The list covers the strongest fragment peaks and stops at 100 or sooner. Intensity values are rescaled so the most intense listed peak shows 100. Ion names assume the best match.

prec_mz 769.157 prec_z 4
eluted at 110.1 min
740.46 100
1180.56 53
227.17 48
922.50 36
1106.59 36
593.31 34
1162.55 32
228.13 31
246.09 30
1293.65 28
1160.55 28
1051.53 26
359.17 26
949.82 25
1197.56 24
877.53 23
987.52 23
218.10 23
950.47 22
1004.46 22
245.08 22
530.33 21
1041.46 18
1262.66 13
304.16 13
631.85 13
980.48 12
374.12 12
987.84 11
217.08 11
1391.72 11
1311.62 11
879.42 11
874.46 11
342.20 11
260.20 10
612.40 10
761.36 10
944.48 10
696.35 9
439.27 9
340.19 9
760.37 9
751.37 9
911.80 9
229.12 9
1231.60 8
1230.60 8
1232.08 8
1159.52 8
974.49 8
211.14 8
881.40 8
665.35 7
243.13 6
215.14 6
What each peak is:
ion	m/z
y2 +ER	304.16
y4 +LI	530.33
y6 +PI	740.46
y7 +H	877.53
y7++	439.27
y9 +ND	1106.59
y11++ +GV	631.85
y12 +E	1391.72
y16++	922.50
y25+++	949.82
b2 +IL	227.17
b3 +D	342.20
int. PEI	340.19
int. DEE	374.12
Interpretation: ILDEETDSAKKPEIIEGVNDHPILIER
Match confidence: probable, 90%
Mods: none
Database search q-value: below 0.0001
Source protein: SIT4-associating protein SAP190 (SAP190, P36123)
Protein positions: 136-162
Precursor neutral mass: 3072.599 Da
Residues whose order the peaks leave open: E4-K11, P12-I15, G17-V18, N19-D20, P22-I23, E26-R27

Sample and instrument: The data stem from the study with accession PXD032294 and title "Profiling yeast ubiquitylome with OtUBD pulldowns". The sample material stems from Saccharomyces cerevisiae. The digest was prepared with trypsin. Spectra were acquired on Q Exactive.